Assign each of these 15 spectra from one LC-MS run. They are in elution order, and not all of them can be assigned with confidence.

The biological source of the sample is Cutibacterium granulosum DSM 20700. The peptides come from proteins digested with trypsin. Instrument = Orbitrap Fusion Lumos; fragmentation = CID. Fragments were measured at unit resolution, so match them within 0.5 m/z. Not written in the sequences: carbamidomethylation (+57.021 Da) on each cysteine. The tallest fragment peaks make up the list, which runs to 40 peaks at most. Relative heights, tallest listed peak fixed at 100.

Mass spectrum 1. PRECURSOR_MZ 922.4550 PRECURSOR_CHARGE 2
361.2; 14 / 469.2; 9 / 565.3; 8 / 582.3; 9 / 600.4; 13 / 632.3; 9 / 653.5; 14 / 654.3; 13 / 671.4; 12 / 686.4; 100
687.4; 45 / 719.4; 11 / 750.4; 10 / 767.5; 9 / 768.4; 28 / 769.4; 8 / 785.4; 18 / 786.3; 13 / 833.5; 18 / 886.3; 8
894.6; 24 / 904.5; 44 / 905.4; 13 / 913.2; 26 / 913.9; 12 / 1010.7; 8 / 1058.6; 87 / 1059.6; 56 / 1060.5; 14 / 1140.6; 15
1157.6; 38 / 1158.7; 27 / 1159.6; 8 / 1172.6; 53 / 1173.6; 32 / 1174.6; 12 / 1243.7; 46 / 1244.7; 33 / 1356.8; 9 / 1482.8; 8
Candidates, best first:
1. STINAIANPQM(ox)PEVGER isolated at M+1 [highly likely]
Elemental formula: C76H127N23O28S
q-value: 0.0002
From protein: Polyribonucleotide nucleotidyltransferase (pnp, U1F923)
Organism: Cutibacterium granulosum
Order not shown by the fragments: S1-A5, P9-Q10, P12-V14, G15-R17
Peak labels: 361.2 -> y3, 686.4 -> y6, 833.5 -> y7, 1058.6 -> y9, 1172.6 -> y10, 1243.7 -> y11, 1356.8 -> y12, 600.4 -> b6, 671.4 -> b7, 785.4 -> b8, 1010.7 -> b10, 1157.6 -> b11, 1482.8 -> b14, 469.2 -> b5-H2O, 582.3 -> b6-H2O, 653.5 -> b7-H2O, 767.5 -> b8-H2O, 768.4 -> b8-NH3, 1140.6 -> b11-NH3, 913.2 -> prec-H2O^2+, 687.4 -> y6 13C, 769.4 -> b8-NH3 13C, 1059.6 -> y9 13C, 1158.7 -> b11 13C, 1173.6 -> y10 13C, 1244.7 -> y11 13C

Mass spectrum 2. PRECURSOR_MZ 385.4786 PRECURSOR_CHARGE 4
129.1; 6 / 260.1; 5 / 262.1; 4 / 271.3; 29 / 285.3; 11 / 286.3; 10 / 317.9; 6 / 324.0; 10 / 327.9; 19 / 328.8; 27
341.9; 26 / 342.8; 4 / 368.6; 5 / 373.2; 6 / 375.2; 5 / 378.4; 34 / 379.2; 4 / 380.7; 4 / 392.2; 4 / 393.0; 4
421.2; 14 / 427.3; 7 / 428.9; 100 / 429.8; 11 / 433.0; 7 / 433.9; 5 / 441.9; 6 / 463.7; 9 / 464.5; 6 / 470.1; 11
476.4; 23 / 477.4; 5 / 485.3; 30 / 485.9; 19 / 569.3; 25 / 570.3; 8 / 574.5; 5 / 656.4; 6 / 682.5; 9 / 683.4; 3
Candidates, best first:
1. MKLPVLTVGSHLSR isolated at M+1 [almost certain]
Elemental formula: C68H120N20O18S
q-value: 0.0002
From protein: NADH dehydrogenase subunit G (H641_05913, U1GDW7)
Organism: Cutibacterium granulosum
Order not shown by the fragments: M1-K2, P4-V5, G9-H11, S13-R14
Peak labels: 262.1 -> y2, 375.2 -> y3, 656.4 -> y6, 328.8 -> y6^2+, 378.4 -> y7^2+, 428.9 -> y8^2+, 485.3 -> y9^2+, 324.0 -> y9^3+, 260.1 -> b2, 373.2 -> b3, 569.3 -> b5, 285.3 -> b5^2+, 341.9 -> b6^2+, 392.2 -> b7^2+, 441.9 -> b8^2+, 476.4 -> y9-H2O^2+, 470.1 -> b4 or b9^2+, 682.5 -> b6 or b13^2+, 570.3 -> b5 13C

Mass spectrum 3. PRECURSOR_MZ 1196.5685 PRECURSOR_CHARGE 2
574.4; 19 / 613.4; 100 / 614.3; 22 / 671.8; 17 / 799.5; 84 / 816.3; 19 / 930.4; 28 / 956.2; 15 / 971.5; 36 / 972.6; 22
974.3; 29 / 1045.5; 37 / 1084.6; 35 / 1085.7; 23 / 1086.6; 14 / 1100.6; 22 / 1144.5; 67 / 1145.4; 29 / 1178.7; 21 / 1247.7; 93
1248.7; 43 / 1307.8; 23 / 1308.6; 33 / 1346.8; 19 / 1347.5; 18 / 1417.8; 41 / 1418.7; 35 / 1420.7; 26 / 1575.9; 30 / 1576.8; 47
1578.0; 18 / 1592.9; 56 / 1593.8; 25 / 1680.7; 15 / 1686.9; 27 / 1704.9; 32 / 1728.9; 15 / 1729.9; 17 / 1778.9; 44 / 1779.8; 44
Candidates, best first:
1. YGENSHQSAAVYLGDGEPGLAGAK isolated at M+1 [highly likely]
Elemental formula: C103H155N29O37
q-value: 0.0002
From protein: Bifunctional purine biosynthesis protein PurH (purH, U1F9S8)
Organism: Cutibacterium granulosum
Order not shown by the fragments: Y1-Q7, S8-A9, G14-D15, G16-E17, P18-K24
Peak labels: 613.4 -> y7, 799.5 -> y9, 971.5 -> y11, 1084.6 -> y12, 1247.7 -> y13, 1346.8 -> y14, 1417.8 -> y15, 1575.9 -> y17, 816.3 -> b7, 974.3 -> b9, 1045.5 -> b10, 1144.5 -> b11, 1307.8 -> b12, 1420.7 -> b13, 1592.9 -> b15, 1778.9 -> b17, 1686.9 -> y18-NH3, 614.3 -> y7 13C, 972.6 -> y11 13C, 1085.7 -> y12 13C, 1145.4 -> b11 13C, 1248.7 -> y13 13C, 1418.7 -> y15 13C, 1593.8 -> b15 13C, 1779.8 -> b17 13C

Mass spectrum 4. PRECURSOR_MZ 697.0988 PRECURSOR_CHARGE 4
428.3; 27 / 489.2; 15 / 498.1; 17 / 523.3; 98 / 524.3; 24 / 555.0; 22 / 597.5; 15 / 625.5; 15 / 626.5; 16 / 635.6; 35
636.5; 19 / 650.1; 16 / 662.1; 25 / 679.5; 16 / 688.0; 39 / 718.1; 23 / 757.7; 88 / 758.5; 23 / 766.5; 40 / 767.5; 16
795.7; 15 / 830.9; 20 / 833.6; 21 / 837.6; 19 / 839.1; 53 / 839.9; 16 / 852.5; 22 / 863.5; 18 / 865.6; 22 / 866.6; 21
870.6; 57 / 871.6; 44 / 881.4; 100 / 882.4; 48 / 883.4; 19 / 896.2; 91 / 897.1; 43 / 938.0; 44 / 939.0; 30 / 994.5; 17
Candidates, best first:
1. TGQPANRPHTLAVGLYNLDDDM(ox)LTR isolated at M+1 [about even]
2. TGQPAN(deam)RPHTLAVGLYNLDDDM(ox)LTR [less likely]
3. TGQPANRPHTLAVGLYN(deam)LDDDM(ox)LTR [less likely]
A deamidated peptide is hard to tell from a heavier isotope of the unmodified one.
Peak labels, taking the likeliest candidate: 766.5 -> y6, 881.4 -> y7, 994.5 -> y8, 555.0 -> y9^2+, 833.6 -> y22^3+, 757.7 -> b15^2+, 839.1 -> b16^2+, 896.2 -> b17^2+, 635.6 -> b18^3+, 767.5 -> y6 13C, 882.4 -> y7 13C

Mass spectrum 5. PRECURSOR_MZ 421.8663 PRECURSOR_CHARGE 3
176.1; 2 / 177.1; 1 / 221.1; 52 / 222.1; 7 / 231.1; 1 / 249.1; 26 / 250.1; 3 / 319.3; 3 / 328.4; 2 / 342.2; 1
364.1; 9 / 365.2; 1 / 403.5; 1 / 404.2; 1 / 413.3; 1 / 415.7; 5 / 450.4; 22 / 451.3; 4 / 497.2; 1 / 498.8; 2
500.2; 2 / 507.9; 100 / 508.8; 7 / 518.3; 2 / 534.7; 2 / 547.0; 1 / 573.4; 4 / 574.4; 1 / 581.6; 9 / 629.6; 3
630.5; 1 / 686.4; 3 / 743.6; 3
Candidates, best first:
1. TFDPFHDIDR isolated at M+1 [almost certain]
Elemental formula: C57H79N15O18
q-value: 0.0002
Order not shown by the fragments: P4-R10
Peak labels: 450.4 -> y7^2+, 507.9 -> y8^2+, 581.6 -> y9^2+, 249.1 -> b2, 364.1 -> b3, 319.3 -> y5-H2O^2+, 221.1 -> a2, 415.7 -> prec-H2O^3+, 365.2 -> b3 13C

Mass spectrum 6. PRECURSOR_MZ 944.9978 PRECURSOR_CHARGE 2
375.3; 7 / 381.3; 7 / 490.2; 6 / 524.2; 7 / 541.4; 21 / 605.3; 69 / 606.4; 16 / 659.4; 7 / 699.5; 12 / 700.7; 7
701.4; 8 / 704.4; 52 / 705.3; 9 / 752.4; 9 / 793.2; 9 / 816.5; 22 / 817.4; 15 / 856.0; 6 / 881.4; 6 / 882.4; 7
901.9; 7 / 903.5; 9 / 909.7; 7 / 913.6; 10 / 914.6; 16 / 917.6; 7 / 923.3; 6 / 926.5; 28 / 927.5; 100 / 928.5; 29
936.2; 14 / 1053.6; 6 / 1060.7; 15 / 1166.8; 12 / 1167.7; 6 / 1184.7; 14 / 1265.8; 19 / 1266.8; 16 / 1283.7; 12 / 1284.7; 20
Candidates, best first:
1. LTSQIAGGTELIVPM(ox)GER isolated at M+1 [about even]
Peak labels: 605.3 -> y5, 704.4 -> y6, 1184.7 -> b12, 1283.7 -> b13, 490.2 -> y4-H2O, 913.6 -> y8-NH3, 1053.6 -> b11-H2O, 1166.8 -> b12-H2O, 1265.8 -> b13-H2O, 606.4 -> y5 13C, 705.3 -> y6 13C

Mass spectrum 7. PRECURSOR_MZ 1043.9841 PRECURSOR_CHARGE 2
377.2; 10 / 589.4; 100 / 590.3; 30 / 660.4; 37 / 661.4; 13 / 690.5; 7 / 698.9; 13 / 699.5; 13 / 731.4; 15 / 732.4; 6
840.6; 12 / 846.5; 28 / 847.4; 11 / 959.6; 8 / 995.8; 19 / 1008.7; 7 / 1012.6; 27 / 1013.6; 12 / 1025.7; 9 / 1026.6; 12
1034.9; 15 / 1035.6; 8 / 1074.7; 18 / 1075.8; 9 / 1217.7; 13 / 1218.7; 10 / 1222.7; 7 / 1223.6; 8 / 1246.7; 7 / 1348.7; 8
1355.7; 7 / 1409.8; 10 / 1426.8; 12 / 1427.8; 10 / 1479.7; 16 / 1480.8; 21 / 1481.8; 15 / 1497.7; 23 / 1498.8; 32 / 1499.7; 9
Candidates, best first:
1. AAATFFEMGNSIDAAPDTTR isolated at M+1 [highly likely]
Elemental formula: C89H136N24O32S
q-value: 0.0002
Order not shown by the fragments: A1-E7, G9-S11, P16-D17, T18-R20
Peak labels: 377.2 -> y3, 589.4 -> y5, 660.4 -> y6, 731.4 -> y7, 846.5 -> y8, 959.6 -> y9, 1217.7 -> y12, 1348.7 -> y13, 1355.7 -> b13, 1426.8 -> b14, 1497.7 -> b15, 1222.7 -> b12-H2O, 1223.6 -> b12-NH3, 1479.7 -> b15-H2O, 1480.8 -> b15-NH3, 590.3 -> y5 13C, 661.4 -> y6 13C, 732.4 -> y7 13C, 847.4 -> y8 13C, 1218.7 -> y12 13C, 1427.8 -> b14 13C, 1481.8 -> b15-NH3 13C

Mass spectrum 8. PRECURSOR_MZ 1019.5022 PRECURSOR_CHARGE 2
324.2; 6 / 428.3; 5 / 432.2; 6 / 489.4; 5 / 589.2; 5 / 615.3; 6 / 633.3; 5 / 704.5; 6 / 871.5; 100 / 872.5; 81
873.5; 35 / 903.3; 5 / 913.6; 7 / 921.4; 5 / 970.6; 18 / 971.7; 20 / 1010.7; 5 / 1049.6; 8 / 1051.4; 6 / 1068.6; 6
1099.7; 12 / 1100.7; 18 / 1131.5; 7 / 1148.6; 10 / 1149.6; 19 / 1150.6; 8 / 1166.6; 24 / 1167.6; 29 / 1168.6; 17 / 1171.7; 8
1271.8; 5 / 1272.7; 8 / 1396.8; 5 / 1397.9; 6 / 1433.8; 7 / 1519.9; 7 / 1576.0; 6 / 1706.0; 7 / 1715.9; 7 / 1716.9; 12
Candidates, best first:
1. TTLFGMDTAEVPADGVVTGR isolated at M+1 [highly likely]
Elemental formula: C87H141N23O31S
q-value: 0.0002
From protein: Methylmalonyl-CoA carboxyltransferase (H641_04588, U1EZ43)
Organism: Cutibacterium granulosum
Order not shown by the fragments: T1-D7, T8-A9, P12-V16, V17-R20
Peak labels: 432.2 -> y4, 871.5 -> y9, 970.6 -> y10, 1099.7 -> y11, 1271.8 -> y13, 1166.6 -> b11, 633.3 -> b6-H2O, 921.4 -> b9-NH3, 1049.6 -> b10-H2O, 1148.6 -> b11-H2O, 1149.6 -> b11-NH3, 1150.6 -> b11-NH3 13C

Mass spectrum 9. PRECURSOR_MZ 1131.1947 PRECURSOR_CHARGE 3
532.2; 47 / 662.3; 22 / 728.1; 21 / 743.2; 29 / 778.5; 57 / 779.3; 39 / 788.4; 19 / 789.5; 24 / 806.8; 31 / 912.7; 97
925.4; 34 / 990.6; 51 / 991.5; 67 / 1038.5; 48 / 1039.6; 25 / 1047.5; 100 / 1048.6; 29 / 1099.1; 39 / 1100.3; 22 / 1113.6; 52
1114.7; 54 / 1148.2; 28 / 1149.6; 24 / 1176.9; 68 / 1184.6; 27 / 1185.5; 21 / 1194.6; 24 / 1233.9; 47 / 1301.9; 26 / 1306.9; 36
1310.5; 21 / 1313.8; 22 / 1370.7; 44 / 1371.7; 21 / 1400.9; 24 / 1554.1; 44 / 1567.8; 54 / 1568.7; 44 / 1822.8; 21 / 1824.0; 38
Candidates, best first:
1. HFTLCEHLGVEMLPIELGEHGPDMDEVER isolated at M+2 [almost certain]
Elemental formula: C146H225N39O48S3
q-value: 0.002
From protein: Aminotransferase (H641_09320, U1GA28)
Organism: Cutibacterium granulosum
Order not shown by the fragments: H1-E6, P14-I15, E16-L17, P22-D23, M24-D25, E26-R29
Peak labels: 532.2 -> y4, 778.5 -> y6, 990.6 -> y8, 1047.5 -> y9, 1184.6 -> y10, 1313.8 -> y11, 1370.7 -> y12, 806.8 -> y14^2+, 1822.8 -> y16, 1148.2 -> y20^2+, 1176.9 -> y21^2+, 1301.9 -> y23^2+, 788.4 -> b6, 925.4 -> b7, 1038.5 -> b8, 1194.6 -> b10, 662.3 -> b11^2+, 728.1 -> b12^2+, 1567.8 -> b13, 1306.9 -> b23^2+, 1039.6 -> b8 13C, 1048.6 -> y9 13C, 1185.5 -> y10 13C, 1371.7 -> y12 13C, 1568.7 -> b13 13C

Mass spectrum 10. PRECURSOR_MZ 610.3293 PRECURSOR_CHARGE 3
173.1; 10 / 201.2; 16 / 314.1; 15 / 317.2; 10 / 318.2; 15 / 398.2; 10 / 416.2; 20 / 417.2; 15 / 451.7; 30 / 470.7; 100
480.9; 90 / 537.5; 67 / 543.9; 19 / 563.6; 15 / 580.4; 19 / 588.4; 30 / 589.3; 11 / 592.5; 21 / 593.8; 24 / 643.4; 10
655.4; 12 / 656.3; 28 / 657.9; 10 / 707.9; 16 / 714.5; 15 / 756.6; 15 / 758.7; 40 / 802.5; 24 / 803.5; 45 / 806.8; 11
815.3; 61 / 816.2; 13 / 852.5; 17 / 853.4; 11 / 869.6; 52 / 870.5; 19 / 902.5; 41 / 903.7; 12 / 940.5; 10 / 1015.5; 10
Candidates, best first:
1. SLINSQILPFHAN(deam)AFR [more likely than not]
Peak labels: 480.9 -> y8^2+, 537.5 -> y9^2+, 593.8 -> y10^2+, 657.9 -> y11^2+, 758.7 -> y13^2+, 815.3 -> y14^2+, 543.9 -> y14^3+, 201.2 -> b2, 314.1 -> b3, 643.4 -> b6, 756.6 -> b7, 869.6 -> b8, 173.1 -> a2, 870.5 -> b8 13C

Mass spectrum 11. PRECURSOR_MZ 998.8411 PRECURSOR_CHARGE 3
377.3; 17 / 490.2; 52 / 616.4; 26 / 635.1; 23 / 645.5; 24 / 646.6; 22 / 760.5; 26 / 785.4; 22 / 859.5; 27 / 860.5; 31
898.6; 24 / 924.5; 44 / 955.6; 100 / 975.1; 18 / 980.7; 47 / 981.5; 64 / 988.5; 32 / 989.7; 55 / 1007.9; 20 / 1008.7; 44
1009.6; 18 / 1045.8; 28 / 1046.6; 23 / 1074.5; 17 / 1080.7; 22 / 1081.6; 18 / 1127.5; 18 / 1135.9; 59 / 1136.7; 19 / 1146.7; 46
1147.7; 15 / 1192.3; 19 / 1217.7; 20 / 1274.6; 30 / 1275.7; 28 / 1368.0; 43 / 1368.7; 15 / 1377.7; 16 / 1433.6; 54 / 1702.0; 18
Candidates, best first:
1. KMTSYISLRPDLENAGATWVDEELVR isolated at M+1 [highly likely]
Elemental formula: C131H209N35O43S
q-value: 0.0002
Order not shown by the fragments: T3-Y5, S7-R9, P10-D11, L12-A15, E22-R26
Peak labels: 645.5 -> y5, 760.5 -> y6, 859.5 -> y7, 1045.8 -> y8, 1146.7 -> y9, 1217.7 -> y10, 1274.6 -> y11, 1702.0 -> y15, 1135.9 -> y20^2+, 1192.3 -> y21^2+, 1368.0 -> y24^2+, 1433.6 -> y25^2+, 1080.7 -> b9, 860.5 -> b15^2+, 975.1 -> b18^2+, 924.5 -> b8 or b17^2+, 1046.6 -> y8 13C, 1081.6 -> b9 13C, 1147.7 -> y9 13C, 1275.7 -> y11 13C

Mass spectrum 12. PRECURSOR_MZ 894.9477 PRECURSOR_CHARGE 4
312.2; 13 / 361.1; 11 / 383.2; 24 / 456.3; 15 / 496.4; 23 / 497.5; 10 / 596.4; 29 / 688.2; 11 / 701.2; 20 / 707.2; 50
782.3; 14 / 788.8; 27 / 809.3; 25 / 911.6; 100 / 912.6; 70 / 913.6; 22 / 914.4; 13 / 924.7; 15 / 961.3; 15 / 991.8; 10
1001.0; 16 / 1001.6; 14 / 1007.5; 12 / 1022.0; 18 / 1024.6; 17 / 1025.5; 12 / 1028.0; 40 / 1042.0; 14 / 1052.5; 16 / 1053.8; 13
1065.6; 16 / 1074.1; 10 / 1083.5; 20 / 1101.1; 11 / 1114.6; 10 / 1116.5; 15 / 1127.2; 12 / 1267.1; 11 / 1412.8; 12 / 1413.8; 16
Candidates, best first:
1. TPLAINSGSGFAFIDHTGDVYPSGFLPIHCGSIK isolated at M+1 [highly likely]
Elemental formula: C163H243N41O48S
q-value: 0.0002
Order not shown by the fragments: T1-L3, N6-A12, F13-V20, P22-F25, P27-I28, H29-K34
Peak labels: 701.2 -> y6, 911.6 -> y8, 456.3 -> y8^2+, 1024.6 -> y9, 1412.8 -> y13, 707.2 -> y13^2+, 312.2 -> b3, 383.2 -> b4, 496.4 -> b5, 1116.5 -> b12, 1001.0 -> b20^2+, 1007.5 -> y9-NH3, 497.5 -> b5 13C, 912.6 -> y8 13C, 1025.5 -> y9 13C

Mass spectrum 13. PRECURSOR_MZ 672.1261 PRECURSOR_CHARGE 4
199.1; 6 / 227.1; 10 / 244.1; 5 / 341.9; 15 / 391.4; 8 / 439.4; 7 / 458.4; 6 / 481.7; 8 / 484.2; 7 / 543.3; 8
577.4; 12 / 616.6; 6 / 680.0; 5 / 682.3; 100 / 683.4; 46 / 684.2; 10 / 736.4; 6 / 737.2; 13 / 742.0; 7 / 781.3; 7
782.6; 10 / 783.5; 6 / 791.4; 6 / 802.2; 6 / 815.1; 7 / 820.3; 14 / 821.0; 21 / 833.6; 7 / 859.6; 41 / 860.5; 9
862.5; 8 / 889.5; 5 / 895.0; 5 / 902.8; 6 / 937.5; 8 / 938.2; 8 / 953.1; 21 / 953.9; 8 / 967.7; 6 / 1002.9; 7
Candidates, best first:
1. LLIDKLHQAGIGVIMDWVPGHFPK isolated at M+1 [almost certain]
Elemental formula: C127H198N32O30S
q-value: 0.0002
Order not shown by the fragments: D4-H7, A9-I11, G12-V13, P19-F22, P23-K24
Peak labels: 244.1 -> y2, 682.3 -> y6, 341.9 -> y6^2+, 781.3 -> y7, 967.7 -> y8, 484.2 -> y8^2+, 742.0 -> y13^2+, 862.5 -> y16^2+, 782.6 -> y21^3+, 820.3 -> y22^3+, 833.6 -> b7, 680.0 -> b13^2+, 736.4 -> b14^2+, 802.2 -> b15^2+, 859.6 -> b16^2+, 199.1 -> a2, 227.1 -> b2 or y2-NH3, 683.4 -> y6 13C

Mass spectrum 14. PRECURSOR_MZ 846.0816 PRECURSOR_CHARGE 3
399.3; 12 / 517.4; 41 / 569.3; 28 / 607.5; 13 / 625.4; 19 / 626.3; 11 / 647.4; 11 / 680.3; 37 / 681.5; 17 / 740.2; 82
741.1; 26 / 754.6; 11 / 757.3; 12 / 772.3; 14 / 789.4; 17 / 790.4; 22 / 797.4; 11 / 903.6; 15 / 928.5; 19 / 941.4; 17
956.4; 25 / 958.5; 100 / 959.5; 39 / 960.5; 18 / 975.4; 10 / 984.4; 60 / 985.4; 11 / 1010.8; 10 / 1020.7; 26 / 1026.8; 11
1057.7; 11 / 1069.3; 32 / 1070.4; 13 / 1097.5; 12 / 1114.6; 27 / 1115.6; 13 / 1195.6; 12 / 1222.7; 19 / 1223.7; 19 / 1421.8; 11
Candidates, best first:
1. IPTVTIFMDGFAQGVDYYNQQK isolated at M+1 [highly likely]
Elemental formula: C116H171N27O35S
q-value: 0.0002
Order not shown by the fragments: I1-I6, F7-M8, D9-F11, D16-Y17, N19-K22
Peak labels: 517.4 -> y4, 680.3 -> y5, 958.5 -> y7, 1114.6 -> y9, 956.4 -> y16^2+, 625.4 -> b6, 903.6 -> b8, 1222.7 -> b11, 647.4 -> b12^2+, 1421.8 -> b13, 740.2 -> b14^2+, 789.4 -> b15^2+, 928.5 -> b17^2+, 941.4 -> y7-NH3, 1097.5 -> y9-NH3, 607.5 -> b6-H2O, 754.6 -> b7-H2O, 1057.7 -> y8 or b10-H2O, 681.5 -> y5 13C, 959.5 -> y7 13C, 1115.6 -> y9 13C

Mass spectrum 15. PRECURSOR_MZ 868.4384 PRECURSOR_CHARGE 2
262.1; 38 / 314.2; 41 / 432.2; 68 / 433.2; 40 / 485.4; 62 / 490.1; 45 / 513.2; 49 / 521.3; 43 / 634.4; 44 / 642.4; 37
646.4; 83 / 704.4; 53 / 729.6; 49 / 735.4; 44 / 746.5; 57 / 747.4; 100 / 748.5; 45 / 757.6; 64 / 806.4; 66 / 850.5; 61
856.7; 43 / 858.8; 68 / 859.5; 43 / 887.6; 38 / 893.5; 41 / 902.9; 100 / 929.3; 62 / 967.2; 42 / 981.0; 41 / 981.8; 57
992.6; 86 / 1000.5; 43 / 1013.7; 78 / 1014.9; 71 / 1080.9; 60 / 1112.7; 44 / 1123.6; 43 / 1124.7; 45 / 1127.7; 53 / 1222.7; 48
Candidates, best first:
1. EAAQIVMWADVFAGAR isolated at M+1 [highly likely]
Elemental formula: C78H119N21O22S
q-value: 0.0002
From protein: Putative methyltransferase (H641_01483, U1F2M3)
Organism: Cutibacterium granulosum
Order not shown by the fragments: E1-I5, D10-V11, F12-R16
Peak labels: 521.3 -> y5, 735.4 -> y7, 806.4 -> y8, 992.6 -> y9, 1123.6 -> y10, 1222.7 -> y11, 513.2 -> b5, 929.3 -> b8, 1000.5 -> b9, 858.8 -> prec-H2O^2+